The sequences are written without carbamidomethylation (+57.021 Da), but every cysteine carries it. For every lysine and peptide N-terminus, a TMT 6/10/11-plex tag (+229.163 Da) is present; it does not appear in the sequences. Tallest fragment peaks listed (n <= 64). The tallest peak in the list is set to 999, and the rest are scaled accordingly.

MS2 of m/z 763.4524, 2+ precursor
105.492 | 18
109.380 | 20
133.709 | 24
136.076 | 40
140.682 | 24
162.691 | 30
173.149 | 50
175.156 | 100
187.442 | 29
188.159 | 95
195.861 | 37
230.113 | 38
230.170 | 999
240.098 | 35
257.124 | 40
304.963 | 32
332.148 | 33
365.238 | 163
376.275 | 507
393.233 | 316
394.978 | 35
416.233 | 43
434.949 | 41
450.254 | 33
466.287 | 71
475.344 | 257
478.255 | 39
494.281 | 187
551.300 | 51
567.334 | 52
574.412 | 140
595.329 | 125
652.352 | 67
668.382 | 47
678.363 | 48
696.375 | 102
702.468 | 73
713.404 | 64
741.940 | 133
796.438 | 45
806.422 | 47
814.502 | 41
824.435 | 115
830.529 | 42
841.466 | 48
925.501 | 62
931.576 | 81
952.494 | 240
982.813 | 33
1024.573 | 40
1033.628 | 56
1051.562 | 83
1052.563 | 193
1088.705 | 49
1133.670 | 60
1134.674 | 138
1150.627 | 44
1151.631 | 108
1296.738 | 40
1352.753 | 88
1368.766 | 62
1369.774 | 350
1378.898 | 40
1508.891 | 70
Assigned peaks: 376.275 [y1] | 475.344 [y2] | 574.412 [y3] | 702.468 [y4] | 830.529 [y5] | 931.576 [y6] | 466.287 [y6++] | 1133.670 [y8] | 567.334 [y8++] | 393.233 [b1] | 494.281 [b2] | 595.329 [b3] | 696.375 [b4] | 824.435 [b5] | 952.494 [b6] | 1051.562 [b7] | 1150.627 [b8] | 678.363 [b4-H2O] | 806.422 [b5-H2O] | 365.238 [a1] | 668.382 [a4] | 796.438 [a5] | 230.113 [int(TQ)] | 257.124 [int(QQ)] | 136.076 [Y immonium] | 230.170 [tag ion]
Plausible peptides:
#1 YTTTQQVVK: 99%
Protein: E3 ubiquitin-protein ligase UBR4 (Ubr4, A2AN08)
Location: 3553-3561
Taxon: Mus musculus
Neutral mass: 1524.890 Da

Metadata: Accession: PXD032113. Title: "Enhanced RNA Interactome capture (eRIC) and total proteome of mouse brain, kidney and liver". Origin (species): Mus musculus. Organ cryosections UV-crosslinked (254 nm) or not, lysed, poly(A) RNPs captured on LNA2.T beads and RNase-eluted; SP3 digestion, TMT10plex labelling, high-pH fractionation; nano-LC C18 on Orbitrap Fusion Lumos, positive DDA. Recorded for this sample: strain: C57BL/6J; genotype: wild type. Enzyme: trypsin. Data acquired on Orbitrap Fusion Lumos.